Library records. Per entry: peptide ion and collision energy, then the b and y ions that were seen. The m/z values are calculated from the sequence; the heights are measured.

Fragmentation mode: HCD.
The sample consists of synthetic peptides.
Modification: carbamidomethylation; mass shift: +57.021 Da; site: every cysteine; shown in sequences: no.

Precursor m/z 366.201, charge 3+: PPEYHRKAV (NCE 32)
• "118.09","9" (y1)
• "189.12","5" (y2)
• "195.11","2" (b2)
• "305.69","14" (y5^2)
• "317.22","7" (y3)
• "324.16","5" (b3)
• "387.22","26" (y6^2)
• "451.75","17" (y7^2)
• "454.74","4" (b7^2)
• "473.32","29" (y4)
• "487.22","2" (b4)
• "500.27","59" (y8^2)
• "610.38","53" (y5)
• "773.44","100" (y6)
• "902.48","76" (y7)

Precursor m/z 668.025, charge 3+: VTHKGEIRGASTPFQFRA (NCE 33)
• "201.12","2" (b2)
• "338.18","5" (b3)
• "383.21","2" (y6^2)
• "466.28","2" (b4)
• "619.33","3" (y11^2)
• "667.86","2" (b13^2)
• "668.35","100" (y5)
• "675.87","12" (y12^2)
• "740.39","2" (y13^2)
• "765.40","5" (y6)
• "768.90","42" (y14^2)
• "832.95","39" (y15^2)
• "866.45","1" (y7)
• "901.48","10" (y16^2)
• "952.00","3" (y17^2)
• "953.48","1" (y8)
• "1081.54","1" (y10)

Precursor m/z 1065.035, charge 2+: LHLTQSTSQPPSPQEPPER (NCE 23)
• "175.12","4" (y1)
• "251.15","6" (b2)
• "364.23","4" (b3)
• "498.27","40" (y4)
• "593.34","7" (b5)
• "627.31","3" (y5)
• "781.42","4" (b7)
• "852.42","22" (y7)
• "868.45","7" (b8)
• "939.96","4" (y17^2)
• "996.51","81" (b9)
• "1036.51","7" (y9)
• "1133.56","100" (y10)
• "1261.62","3" (y11)
• "1277.65","10" (b12)
• "1348.65","4" (y12)
• "1536.73","3" (y14)
• "1631.80","9" (b15)